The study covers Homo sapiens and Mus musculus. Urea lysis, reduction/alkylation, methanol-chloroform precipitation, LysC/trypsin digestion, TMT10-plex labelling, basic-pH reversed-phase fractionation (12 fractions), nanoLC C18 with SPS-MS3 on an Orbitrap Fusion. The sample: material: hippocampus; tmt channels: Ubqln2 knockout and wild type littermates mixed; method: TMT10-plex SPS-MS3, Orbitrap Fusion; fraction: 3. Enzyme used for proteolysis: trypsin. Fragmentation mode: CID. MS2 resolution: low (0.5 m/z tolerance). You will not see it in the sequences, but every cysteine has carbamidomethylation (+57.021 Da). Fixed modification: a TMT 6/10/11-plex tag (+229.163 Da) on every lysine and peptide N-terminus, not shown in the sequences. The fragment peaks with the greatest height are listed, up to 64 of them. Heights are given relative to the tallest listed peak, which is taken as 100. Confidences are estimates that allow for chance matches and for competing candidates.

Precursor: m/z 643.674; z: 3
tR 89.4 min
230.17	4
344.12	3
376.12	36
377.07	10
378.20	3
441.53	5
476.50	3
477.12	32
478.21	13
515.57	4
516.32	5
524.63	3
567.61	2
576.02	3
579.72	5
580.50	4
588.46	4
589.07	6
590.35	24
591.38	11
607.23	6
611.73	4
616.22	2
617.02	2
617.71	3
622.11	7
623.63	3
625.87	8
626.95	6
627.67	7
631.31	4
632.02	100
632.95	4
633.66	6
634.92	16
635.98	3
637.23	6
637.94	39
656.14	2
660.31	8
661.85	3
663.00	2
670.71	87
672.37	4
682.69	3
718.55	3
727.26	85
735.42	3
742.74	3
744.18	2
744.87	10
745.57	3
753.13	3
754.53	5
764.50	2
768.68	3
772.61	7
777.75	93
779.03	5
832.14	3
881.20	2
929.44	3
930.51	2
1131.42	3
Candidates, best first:
1. SMPSEASEQYLTK | 99%
Molecular formula: C78[13C]8H139N17[15N]2O28S | Calculated mass: 1927.9967 Da | Intensity explained: 71% | Bonds covered: 5 of 12 | Protein match: Neuronal cell adhesion molecule (Nrcam, Q810U4) | Residues: 724-736 | Protein's organism: Mus musculus | Precursor neutral mass: 1928.000 Da
Peak labels: y1 at 376.12; y1 M+1 at 377.07; y2 at 477.12; y2 M+1 at 478.21; y3 at 590.35; y3 M+1 at 591.38; b4 at 632.02; b4 M+1 at 632.95; parent-H2O^3 at 637.94; b10^2 at 670.71; b11^2 at 727.26; b12^2 at 777.75; b6 at 832.14